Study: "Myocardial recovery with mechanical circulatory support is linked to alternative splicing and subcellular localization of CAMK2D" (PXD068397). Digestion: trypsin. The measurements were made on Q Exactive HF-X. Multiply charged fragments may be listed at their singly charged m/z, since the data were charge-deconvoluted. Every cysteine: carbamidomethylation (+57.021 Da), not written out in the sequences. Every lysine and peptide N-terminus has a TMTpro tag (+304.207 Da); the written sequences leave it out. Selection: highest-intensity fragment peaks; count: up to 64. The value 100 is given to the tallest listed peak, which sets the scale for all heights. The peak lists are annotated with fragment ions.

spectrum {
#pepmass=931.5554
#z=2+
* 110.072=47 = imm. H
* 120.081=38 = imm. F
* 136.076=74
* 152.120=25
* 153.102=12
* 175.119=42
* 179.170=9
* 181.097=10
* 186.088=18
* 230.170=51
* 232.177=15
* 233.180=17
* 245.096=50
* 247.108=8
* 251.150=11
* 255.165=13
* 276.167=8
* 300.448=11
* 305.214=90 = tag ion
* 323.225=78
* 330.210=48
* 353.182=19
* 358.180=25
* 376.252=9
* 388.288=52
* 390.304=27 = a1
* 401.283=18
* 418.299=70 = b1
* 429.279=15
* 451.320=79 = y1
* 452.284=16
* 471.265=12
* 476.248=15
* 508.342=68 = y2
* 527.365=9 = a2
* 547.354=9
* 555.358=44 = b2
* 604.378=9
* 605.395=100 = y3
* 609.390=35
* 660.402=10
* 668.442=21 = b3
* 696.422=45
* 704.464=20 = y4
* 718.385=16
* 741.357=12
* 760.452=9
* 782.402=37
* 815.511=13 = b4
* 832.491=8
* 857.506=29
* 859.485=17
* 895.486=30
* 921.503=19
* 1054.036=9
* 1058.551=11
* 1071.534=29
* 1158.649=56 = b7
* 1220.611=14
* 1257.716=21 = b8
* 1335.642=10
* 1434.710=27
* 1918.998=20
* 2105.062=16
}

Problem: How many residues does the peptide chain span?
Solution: The peptide has 11 residues.

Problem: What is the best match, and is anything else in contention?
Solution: IHLFDIDVPGK (prob. 99%)

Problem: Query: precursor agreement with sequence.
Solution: Calc. m/z 931.5552, error +0.2 ppm.

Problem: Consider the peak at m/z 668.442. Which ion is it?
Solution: That peak, m/z 668.442, is b3: the first 3 residues (IHL), charge 1+.

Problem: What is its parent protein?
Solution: Omega-amidase NIT2 (NIT2, Q9NQR4), residues 113 to 123.